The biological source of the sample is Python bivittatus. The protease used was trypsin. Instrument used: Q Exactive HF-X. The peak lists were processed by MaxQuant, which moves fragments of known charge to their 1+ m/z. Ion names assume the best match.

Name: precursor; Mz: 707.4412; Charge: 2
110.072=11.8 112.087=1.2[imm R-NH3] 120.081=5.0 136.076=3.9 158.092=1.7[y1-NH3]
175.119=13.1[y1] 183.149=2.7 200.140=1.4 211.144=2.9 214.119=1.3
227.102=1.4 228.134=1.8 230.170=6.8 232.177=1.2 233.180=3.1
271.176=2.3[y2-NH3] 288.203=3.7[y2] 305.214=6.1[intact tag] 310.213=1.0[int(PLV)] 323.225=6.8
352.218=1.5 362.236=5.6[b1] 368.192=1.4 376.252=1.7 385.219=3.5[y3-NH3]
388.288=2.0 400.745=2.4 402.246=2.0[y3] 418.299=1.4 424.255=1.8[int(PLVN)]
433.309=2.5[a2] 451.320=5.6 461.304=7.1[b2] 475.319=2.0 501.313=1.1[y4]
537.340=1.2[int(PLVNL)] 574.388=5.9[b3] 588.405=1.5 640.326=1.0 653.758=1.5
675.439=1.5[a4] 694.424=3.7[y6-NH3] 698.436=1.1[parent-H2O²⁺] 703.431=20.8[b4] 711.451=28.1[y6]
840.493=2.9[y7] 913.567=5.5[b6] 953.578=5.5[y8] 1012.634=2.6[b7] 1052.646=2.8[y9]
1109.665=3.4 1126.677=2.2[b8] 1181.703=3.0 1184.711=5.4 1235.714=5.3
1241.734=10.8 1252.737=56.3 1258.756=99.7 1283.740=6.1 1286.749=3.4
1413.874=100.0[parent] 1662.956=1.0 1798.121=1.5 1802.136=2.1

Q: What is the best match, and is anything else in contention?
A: [TMTpro]-GVLEPLVNLR, very high